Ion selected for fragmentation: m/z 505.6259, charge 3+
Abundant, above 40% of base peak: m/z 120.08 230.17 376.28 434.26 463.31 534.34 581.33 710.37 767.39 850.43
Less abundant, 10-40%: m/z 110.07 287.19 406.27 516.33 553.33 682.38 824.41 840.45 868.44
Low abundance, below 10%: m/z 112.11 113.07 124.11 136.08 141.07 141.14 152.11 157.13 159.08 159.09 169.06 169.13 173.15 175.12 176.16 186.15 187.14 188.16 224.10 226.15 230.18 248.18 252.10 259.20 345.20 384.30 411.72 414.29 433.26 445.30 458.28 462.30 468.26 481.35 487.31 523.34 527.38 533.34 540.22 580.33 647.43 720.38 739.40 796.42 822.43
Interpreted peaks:
120.08 imm. F
141.07 GT-18 internal
159.08 GT internal
230.17 cleaved tag
259.20 a1
287.19 b1
376.28 y1
406.27 a2
434.26 b2
445.30 y2-18
463.31 y2
516.33 y3-18
534.34 y3
553.33 a3
581.33 b3
647.43 y4
682.38 a4
710.37 b4
739.40 a5
767.39 b5
840.45 a6
850.43 b6-18
868.44 b6
Best candidate: (+229.16)-GFFEGTIASK(+229.16) (high, 99%)
Mods: a TMT 6/10/11-plex tag on the N-terminus and a TMT 6/10/11-plex tag on K10; Elemental formula: C65[13C]8H113N13[15N]2O19; Mass error: +0.8 ppm; Intensity explained: 82%; From protein: Coatomer subunit alpha (COPA, P53621); Measured neutral mass: 1513.856 Da; Order not shown by the fragments: none

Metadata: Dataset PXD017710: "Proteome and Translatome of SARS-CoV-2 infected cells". Origin (species): Homo sapiens. Sample conditions: run type: fraction series; material: cells; fraction: 6. The proteins had been digested by trypsin. Spectra from Q Exactive HF, fragmentation method HCD.